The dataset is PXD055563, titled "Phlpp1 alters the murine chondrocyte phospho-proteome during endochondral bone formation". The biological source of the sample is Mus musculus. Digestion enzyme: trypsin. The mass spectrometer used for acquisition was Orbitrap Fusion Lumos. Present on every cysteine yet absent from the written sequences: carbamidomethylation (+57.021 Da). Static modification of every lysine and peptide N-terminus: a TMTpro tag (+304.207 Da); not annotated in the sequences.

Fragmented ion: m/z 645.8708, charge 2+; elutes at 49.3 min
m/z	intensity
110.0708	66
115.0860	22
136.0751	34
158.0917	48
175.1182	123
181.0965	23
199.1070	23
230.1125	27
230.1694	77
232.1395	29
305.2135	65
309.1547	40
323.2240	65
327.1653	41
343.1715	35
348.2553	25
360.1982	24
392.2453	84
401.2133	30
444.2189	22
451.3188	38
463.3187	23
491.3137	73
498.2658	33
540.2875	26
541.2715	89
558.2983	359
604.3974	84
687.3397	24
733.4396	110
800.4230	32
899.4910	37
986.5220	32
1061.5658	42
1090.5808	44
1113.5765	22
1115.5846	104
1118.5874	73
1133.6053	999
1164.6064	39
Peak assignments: {"y1-NH3": 158.0917, "y1": 175.1182, "y2": 232.1395, "whole tag": 305.2135, "PTQ-H2O internal": 309.1547, "PTQ internal": 327.1653, "y3-NH3": 343.1715, "y3": 360.1982, "b1": 392.2453, "y4-NH3": 444.2189, "a2": 463.3187, "b2": 491.3137, "y5-H2O": 540.2875, "y5-NH3": 541.2715, "y5": 558.2983, "b3": 604.3974, "y6": 687.3397, "b4": 733.4396, "y7": 800.4230, "y8": 899.4910}
Interpretation: SVLEPTQGR - very strong
Modified residues: only the fixed ones
Molecular formula: C49[13C]7H96N14[15N]2O18
Monoisotopic mass: 1289.7264 Da
Share of listed intensity explained: 43%
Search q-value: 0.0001
From protein: Protein-L-histidine N-pros-methyltransferase (Mettl9, Q9EPL4)
Residues: 227-235
Species: Mus musculus
Precursor neutral mass: 1289.727 Da